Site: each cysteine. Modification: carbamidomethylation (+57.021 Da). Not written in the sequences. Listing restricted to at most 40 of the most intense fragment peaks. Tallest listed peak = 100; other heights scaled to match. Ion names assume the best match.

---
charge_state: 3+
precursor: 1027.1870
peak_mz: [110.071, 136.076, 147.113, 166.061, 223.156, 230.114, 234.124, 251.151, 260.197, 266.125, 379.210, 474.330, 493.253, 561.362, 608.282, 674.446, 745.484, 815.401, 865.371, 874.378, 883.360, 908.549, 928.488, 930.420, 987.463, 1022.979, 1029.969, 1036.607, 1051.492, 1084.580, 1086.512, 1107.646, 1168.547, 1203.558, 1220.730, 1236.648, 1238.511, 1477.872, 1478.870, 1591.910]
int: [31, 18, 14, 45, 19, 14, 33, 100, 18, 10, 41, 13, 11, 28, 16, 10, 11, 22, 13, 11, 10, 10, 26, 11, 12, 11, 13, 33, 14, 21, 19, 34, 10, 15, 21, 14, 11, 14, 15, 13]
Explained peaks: 251.151 [b2]; 379.210 [b3]; 1107.646 [y11]; 1036.607 [y10]; 110.071 [imm. H]; 561.362 [y5]; 1220.730 [y12]; 1086.512 [b21++]; 223.156 [a2]; 136.076 [imm. Y]; 260.197 [y2]; 608.282 [b5]; 1203.558 [b23++]; 1478.870 [y15 isotope]; 1236.648 [y24++]; 147.113 [y1]; 1477.872 [y15]; 865.371 [b16-NH3++]; 1591.910 [y16]; 474.330 [y4]; 745.484 [y7]; 930.420 [b17++]; 493.253 [b4]; 908.549 [y8]; 266.125 [int. HQ]; 674.446 [y6]
Sequences that fit:
1. IHQNN[+0.9840]GLDTENNHNGSLLAGAYAISTLIK 95%
Chemical formula: C132H211N39O46
Calculated mass: 3078.5370 Da
Bond coverage: 16 of 28
Neutral mass: 3078.539 Da
Order not shown by the fragments: I1-H2, G6-H13, G15-L17, G20-A21, T26-L27

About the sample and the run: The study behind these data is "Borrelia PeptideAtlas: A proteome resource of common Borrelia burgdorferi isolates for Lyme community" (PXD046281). The sample material stems from Borreliella burgdorferi. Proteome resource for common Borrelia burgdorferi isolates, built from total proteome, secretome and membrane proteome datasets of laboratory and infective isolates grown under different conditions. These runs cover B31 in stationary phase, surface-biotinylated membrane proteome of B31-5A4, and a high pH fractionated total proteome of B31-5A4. Recorded for this sample: run type: fraction series; strain: B31-5A4; extract: total proteome, high pH reversed-phase fractionation; fraction: fraction 8.